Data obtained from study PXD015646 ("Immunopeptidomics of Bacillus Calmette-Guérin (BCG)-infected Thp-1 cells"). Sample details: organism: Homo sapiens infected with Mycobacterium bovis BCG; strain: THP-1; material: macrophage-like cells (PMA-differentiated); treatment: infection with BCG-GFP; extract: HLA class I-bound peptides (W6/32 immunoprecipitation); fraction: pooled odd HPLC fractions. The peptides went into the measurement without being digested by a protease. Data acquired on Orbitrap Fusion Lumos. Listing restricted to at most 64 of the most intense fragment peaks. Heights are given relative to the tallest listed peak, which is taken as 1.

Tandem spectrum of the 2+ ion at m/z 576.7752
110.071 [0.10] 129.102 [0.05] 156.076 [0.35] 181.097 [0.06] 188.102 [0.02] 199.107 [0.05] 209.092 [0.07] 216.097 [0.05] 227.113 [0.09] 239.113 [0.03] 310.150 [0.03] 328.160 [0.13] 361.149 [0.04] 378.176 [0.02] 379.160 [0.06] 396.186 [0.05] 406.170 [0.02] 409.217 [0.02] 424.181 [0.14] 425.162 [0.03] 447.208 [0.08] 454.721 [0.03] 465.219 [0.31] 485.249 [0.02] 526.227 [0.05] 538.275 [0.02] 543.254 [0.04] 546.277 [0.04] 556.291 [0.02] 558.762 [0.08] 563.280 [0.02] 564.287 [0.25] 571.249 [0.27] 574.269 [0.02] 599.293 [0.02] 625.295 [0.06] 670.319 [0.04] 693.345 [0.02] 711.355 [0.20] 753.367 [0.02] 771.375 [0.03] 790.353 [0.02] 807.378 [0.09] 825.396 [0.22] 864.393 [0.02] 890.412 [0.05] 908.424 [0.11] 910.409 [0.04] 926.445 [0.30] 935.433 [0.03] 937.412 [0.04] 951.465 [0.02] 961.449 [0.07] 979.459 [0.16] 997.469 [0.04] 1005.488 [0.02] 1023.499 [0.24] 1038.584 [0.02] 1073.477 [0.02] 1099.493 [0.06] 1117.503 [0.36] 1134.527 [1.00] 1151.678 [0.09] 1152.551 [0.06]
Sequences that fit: {"EPTNFVHTAH": "near certain"}
Mods: none
Molecular formula: C51H73N15O16
Matched intensity: 49%
Backbone bonds with an ion: 7 of 9
From protein: CDC42 small effector protein 2 (CDC42SE2, Q9NRR3)
Protein positions: 31-40
Precursor neutral mass: 1151.536 Da
Matched peaks: 156.076 [y1] | 227.113 [y2] | 328.160 [y3] | 465.219 [y4] | 564.287 [y5] | 711.355 [y6] | 1023.499 [y9] | 997.469 [b9] | 310.150 [y3-H2O] | 447.208 [y4-H2O] | 546.277 [y5-H2O] | 693.345 [y6-H2O] | 1005.488 [y9-H2O] | 209.092 [b2-H2O] | 424.181 [b4-H2O] | 425.162 [b4-NH3] | 571.249 [b5-H2O] | 670.319 [b6-H2O] | 807.378 [b7-H2O] | 908.424 [b8-H2O] | 979.459 [b9-H2O] | 199.107 [a2] | 188.102 [internal-TN-CO] | 216.097 [internal-TN] | 239.113 [internal-HT] | 409.217 [internal-VHTA] | 485.249 [internal-FVHT] | 110.071 [immonium H]